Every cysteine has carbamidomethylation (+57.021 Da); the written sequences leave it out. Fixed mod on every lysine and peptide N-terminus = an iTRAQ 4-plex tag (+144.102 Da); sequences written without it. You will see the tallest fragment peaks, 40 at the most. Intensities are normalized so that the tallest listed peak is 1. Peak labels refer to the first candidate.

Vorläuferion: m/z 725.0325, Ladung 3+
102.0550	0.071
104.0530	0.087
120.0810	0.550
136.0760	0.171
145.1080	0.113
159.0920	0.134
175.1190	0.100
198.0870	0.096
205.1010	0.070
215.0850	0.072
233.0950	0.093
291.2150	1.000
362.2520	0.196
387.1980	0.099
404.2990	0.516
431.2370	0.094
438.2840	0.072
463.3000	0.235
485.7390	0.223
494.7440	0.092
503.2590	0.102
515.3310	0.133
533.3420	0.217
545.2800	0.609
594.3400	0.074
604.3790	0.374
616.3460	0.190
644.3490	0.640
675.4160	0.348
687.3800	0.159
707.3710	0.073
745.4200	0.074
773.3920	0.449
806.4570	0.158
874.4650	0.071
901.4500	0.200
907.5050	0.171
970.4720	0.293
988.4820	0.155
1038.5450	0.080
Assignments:
  291.2150 y(1)+
  644.3490 b(5)+
  545.2800 b(4)+
  120.0810 immonium F
  404.2990 y(2)+
  773.3920 b(6)+
  604.3790 y(4)+
  675.4160 y(5)+
  970.4720 b(8)-H2O+
  533.3420 y(3)+
  901.4500 b(7)+
  907.5050 y(7)+
  806.4570 y(6)+
  988.4820 b(8)+
  515.3310 y(3)-H2O+
  145.1080 intact tag
  431.2370 b(3)+
  233.0950 internal-MT
  104.0530 immonium M
  1038.5450 y(8)+
  215.0850 internal-MT-H2O
  102.0550 immonium E
  205.1010 internal-MT-CO
Leading candidate: NATNVEQSFMTMAAEIK (secure, 99%)
Modifications: only the fixed ones
Theoretical neutral mass: 2172.0799 Da
Taxon: Mus musculus
Residues whose order the peaks leave open: N1-T3

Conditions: Derived from Mus musculus. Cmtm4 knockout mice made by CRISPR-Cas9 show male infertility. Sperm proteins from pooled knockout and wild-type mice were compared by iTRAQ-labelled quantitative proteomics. Sample conditions: material: sperm; itraq mix: Cmtm4 knockout and wild type. The proteins underwent trypsin digestion. Acquisition was done on Q Exactive.